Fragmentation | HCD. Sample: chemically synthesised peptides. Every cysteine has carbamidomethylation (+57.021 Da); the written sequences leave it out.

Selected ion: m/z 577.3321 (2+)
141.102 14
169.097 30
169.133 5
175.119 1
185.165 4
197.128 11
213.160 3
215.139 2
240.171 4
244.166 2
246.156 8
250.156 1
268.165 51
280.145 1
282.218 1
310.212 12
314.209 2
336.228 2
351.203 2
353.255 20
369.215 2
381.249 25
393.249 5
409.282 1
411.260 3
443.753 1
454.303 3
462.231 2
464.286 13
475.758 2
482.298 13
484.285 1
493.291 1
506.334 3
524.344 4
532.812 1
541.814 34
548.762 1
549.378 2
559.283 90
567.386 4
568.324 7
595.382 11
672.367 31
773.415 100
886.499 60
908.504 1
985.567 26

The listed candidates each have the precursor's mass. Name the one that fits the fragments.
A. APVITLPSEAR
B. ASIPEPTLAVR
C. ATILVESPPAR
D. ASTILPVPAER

The answer is APVITLPSEAR, option A. Matched ions (b and y): 18 for A, 3 for B, 4 for C and 2 for D.

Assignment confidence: 99%
Interpreted peaks: 773.415 -> y7, 559.283 -> y5, 886.499 -> y8, 268.165 -> b3, 541.814 -> y10²⁺, 672.367 -> y6, 169.097 -> b2, 985.567 -> y9, 381.249 -> b4, 353.255 -> a4, 141.102 -> a2, 482.298 -> b5, 464.286 -> b5-H2O, 310.212 -> internal PVI, 595.382 -> b6, 197.128 -> internal PV, 246.156 -> y2, 568.324 -> precursor-H2O²⁺, 169.133 -> internal PV-CO, 567.386 -> a6, 240.171 -> a3, 185.165 -> internal VI-CO, 524.344 -> internal PVITL, 411.260 -> internal PVIT, 454.303 -> a5, 213.160 -> internal VI, 215.139 -> internal IT, 314.209 -> internal VIT, 462.231 -> y4, 532.812 -> y10-H2O²⁺, 484.285 -> y9-H2O²⁺, 250.156 -> b3-H2O, 443.753 -> y8²⁺, 175.119 -> y1, 908.504 -> b9, 493.291 -> y9²⁺, 280.145 -> y5²⁺